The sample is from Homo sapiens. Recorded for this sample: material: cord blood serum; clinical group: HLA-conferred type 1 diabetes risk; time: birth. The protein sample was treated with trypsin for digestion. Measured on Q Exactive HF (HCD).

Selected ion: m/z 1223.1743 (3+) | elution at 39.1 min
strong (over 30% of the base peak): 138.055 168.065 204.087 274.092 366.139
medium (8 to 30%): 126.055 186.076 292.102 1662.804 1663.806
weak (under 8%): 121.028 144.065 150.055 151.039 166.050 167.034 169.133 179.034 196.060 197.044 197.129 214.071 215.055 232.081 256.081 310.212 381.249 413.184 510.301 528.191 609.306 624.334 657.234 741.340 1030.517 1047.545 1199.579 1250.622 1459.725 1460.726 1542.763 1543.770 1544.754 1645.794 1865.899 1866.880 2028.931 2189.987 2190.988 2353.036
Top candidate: unidentified
Measured neutral mass: 3666.501 Da